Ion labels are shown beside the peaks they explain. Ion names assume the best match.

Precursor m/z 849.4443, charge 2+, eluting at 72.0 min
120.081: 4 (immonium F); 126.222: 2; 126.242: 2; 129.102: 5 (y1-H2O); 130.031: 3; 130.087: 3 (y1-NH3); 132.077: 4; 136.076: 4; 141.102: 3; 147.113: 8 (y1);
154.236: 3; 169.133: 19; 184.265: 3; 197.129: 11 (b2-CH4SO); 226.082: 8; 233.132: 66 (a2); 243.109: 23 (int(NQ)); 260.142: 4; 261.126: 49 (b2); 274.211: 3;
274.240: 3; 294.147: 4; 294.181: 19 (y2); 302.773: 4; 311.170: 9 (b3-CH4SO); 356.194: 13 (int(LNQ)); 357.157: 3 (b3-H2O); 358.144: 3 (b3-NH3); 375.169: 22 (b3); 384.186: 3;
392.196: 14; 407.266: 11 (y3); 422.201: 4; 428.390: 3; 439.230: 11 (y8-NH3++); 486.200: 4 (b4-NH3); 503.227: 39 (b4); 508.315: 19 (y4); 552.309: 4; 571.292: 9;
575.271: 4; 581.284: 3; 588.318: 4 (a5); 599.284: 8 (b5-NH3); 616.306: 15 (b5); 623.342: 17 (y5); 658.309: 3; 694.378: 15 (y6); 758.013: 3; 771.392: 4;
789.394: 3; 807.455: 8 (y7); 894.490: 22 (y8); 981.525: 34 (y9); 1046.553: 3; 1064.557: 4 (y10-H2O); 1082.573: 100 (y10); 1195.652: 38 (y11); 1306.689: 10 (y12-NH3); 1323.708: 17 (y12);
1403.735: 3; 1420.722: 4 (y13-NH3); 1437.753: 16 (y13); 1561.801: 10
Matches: {"M[Oxidation]LNQITSSLADTLFK": 0.99}
Calculated mass: 1696.8706 Da | Mass error: +2.0 ppm | Matched intensity: 82% | Residues the ladder does not order: M1-L2

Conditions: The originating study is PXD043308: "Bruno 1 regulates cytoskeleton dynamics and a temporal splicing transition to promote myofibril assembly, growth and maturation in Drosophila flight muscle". The sample was obtained from Drosophila melanogaster. Enzymatic digestion was performed using trypsin. The instrument was Q Exactive HF, and the fragmentation method was HCD.